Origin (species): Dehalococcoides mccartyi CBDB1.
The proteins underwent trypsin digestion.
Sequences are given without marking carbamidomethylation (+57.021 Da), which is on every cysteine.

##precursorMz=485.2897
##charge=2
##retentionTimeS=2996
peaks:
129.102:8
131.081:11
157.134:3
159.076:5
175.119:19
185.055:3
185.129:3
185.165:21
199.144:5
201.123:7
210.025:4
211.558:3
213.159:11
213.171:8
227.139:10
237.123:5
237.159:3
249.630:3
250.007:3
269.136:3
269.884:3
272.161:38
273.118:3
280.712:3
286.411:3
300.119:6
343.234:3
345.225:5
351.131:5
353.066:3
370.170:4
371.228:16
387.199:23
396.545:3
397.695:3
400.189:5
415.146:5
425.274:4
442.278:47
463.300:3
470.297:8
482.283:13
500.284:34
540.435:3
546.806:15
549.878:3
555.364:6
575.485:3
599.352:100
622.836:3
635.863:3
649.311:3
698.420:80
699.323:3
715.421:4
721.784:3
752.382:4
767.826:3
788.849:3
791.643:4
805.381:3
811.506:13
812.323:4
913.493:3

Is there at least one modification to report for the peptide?
Nope.

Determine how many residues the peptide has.
It contains 9 residues.

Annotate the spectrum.
- 175.119: y1 +R
- 387.199: y3 +PD
- 500.284: y4 +I
- 599.352: y5 +V
- 698.420: y6 +V
- 811.506: y7 +I
- 159.076: b2 +SA
- 272.161: b3 +I
- 371.228: b4 +V
- 470.297: b5 +V
- 273.118: y2-NH3
- 370.170: y3-NH3
- 131.081: a2
- 343.234: a4
- 157.134: int AI-CO
- 185.129: int AI
- 185.165: int IV-CO
- 199.144: int VV
- 213.159: int IV

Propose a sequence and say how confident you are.
SAIVVIPDR
Probability correct: 99%